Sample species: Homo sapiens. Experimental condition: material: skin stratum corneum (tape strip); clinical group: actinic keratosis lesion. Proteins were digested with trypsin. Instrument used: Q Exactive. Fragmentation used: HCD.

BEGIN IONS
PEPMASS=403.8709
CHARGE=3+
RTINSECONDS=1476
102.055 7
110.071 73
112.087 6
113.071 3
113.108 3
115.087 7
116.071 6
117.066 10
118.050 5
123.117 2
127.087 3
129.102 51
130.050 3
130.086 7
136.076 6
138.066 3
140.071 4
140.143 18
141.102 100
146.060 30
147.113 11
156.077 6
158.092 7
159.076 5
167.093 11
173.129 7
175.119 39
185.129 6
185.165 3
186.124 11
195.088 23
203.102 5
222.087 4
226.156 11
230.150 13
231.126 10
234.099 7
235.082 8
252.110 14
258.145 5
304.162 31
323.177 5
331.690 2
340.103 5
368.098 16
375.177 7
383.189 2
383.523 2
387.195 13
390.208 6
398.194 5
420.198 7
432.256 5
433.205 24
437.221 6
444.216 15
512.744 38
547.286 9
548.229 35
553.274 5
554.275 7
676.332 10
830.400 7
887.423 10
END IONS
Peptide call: [Carbamidomethyl]-KHGGPKDEER - moderate; alternatively KH[Carbamidomethyl]GGPKDEER - very weak; alternatively K[Carbamidomethyl]HGGPKDEER - very weak
Observed mass: 1208.591 Da
Peaks accounted for, taking the likeliest candidate: y1+ at 175.12, y2+ at 304.16, y3+ at 433.21, y4+ at 548.23, y5+ at 676.33, y6++ at 387.20, y7+ at 830.40, y8+ at 887.42, y8++ at 444.22, y9++ at 512.74, b1+ at 186.12, b4+ at 437.22, b6++ at 331.69, y1-NH3+ at 158.09, b4-NH3+ at 420.20, precursor-NH3+++ at 398.19, int. HG-CO at 167.09, int. HG at 195.09, int. PK at 226.16, int. HGG at 252.11, E immonium at 102.06, H immonium at 110.07, R-NH3 immonium at 112.09